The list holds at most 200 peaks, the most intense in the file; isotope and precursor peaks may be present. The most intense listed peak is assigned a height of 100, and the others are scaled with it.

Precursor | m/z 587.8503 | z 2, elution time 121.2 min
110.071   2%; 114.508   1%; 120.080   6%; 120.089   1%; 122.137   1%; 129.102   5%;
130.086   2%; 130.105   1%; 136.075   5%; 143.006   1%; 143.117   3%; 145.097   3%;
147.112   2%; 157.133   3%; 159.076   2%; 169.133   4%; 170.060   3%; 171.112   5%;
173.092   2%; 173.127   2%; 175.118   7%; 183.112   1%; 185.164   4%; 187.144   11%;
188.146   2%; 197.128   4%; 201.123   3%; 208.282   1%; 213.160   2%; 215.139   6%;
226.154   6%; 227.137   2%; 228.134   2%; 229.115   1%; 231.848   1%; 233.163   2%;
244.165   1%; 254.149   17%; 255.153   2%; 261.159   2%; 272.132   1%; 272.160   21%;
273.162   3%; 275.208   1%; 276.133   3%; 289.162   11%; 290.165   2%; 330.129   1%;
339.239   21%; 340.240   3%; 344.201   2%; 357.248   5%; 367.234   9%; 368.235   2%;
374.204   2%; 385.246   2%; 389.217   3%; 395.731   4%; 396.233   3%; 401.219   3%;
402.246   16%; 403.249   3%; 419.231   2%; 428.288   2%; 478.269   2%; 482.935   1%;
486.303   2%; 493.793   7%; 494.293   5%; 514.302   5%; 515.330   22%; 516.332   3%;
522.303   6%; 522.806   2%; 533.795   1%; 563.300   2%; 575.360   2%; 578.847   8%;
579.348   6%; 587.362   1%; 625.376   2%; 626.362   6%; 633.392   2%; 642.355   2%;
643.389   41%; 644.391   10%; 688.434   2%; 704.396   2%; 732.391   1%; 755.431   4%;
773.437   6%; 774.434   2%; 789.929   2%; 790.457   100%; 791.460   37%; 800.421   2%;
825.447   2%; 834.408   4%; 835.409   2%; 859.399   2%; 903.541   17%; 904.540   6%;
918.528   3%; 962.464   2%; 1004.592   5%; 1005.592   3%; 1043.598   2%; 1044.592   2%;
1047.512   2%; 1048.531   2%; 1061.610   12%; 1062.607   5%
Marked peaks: y(1) 175.118, y(2) 289.162, y(3) 402.246, y(4) 515.330, y(5) 643.389, y(6) 790.457, y(6)²⁺ 395.731, y(7) 903.541, y(8) 1004.592, y(9) 1061.610, b(2) 171.112, b(3) 272.160, b(4) 385.246, y(2)-NH3 272.132, y(5)-NH3 626.362, y(6)-NH3 773.437, y(8)-H2O²⁺ 493.793, y(9)-H2O 1043.598, y(9)-H2O²⁺ 522.303, b(3)-H2O 254.149, b(4)-H2O 367.234, b(5)-H2O 514.302, b(6)-H2O 642.355, a(2) 143.117, a(3) 244.165, a(4) 357.248, precursor-H2O²⁺ 578.847, int(GT) 159.076, int(TI-CO) 187.144, int(TI-H2O) 197.128, int(TI) 215.139, int(IN) 228.134, int(IF-CO) 233.163, int(IF) 261.159, int(FQ) 276.133, int(IFQ) 389.217, int(GTIF) 419.231, imm(F) 120.080, int(TI-CO) M+1 188.146, b(3)-H2O M+1 255.153, b(3) M+1 273.162, y(2) M+1 290.165, b(4)-H2O M+1 368.235, y(6)²⁺ M+1 396.233, y(3) M+1 403.249, y(8)-H2O²⁺ M+1 494.293, y(4) M+1 516.332, y(9)-H2O²⁺ M+1 522.806, precursor-H2O²⁺ M+1 579.348, y(5) M+1 644.391, y(6)-NH3 M+1 774.434, y(6) M+1 791.460, y(7) M+1 904.540, y(8) M+1 1005.592, y(9)-H2O M+1 1044.592, y(9) M+1 1062.607
Proposed peptide: LGTIFQLINR [99%]
Modified residues: none
Calculated monoisotopic mass: 1173.6870 Da
Error: -0.8 ppm
From protein: Hydratase (ABID13_001112, A0A3E2VLB9)
Organism: Enterocloster citroniae
Observed mass: 1173.686 Da

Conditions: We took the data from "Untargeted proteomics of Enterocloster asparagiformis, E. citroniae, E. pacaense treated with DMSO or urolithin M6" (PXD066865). The sample: material: cell lysate; treatment: vehicle (DMSO); time: 4 h. Peptides were generated by digestion with trypsin. Instrument: Orbitrap Fusion.